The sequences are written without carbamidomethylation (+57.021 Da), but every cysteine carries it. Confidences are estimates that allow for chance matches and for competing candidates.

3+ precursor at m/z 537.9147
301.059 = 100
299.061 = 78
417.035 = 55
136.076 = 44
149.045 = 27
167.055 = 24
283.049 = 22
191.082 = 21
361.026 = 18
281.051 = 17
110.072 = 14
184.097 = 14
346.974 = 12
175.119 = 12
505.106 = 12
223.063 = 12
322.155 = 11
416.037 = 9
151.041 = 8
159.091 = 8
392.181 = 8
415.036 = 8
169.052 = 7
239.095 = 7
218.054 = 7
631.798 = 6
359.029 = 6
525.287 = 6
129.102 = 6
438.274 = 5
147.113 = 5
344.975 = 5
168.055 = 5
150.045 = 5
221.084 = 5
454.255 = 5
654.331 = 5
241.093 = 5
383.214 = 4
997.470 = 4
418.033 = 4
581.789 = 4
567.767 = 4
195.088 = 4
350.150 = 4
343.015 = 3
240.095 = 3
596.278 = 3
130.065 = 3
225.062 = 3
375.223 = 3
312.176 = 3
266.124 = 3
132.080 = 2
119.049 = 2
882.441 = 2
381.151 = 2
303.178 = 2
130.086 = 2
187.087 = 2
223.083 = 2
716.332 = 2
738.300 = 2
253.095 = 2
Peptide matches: {"YWAGHDK[+100.0160]EAAAHR": "secure, 99%"}
Monoisotopic mass: 1610.7226 Da
Mass error: -0.2 ppm
Matched intensity: 19%
Bonds covered: 11 of 12
Protein: Contactin-1 (Cntn1, P12960)
Organism: Mus musculus
Neutral mass: 1610.722 Da
Stretches of unproven order: Y1-W2
Annotated peaks: 110.072: H immonium, 136.076: Y immonium, 159.091: W immonium, 175.119: y1+, 312.176: y2+, 322.155: a2+, 350.150: b2+, 383.214: y3+, 454.255: y4+, 525.287: y5+, 567.767: y9++, 596.278: y10++, 631.798: y11++, 654.331: y6+, 882.441: y7+, 997.470: y8+

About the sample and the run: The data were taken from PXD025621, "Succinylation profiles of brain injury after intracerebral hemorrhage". Species: Mus musculus. Experimental condition: strain: C57BL/6; material: brain tissue; treatment: sham (saline injection); time: 3 days after surgery; extract: succinyllysine-enriched peptides. The protease here was trypsin. Measured on Q Exactive HF (HCD).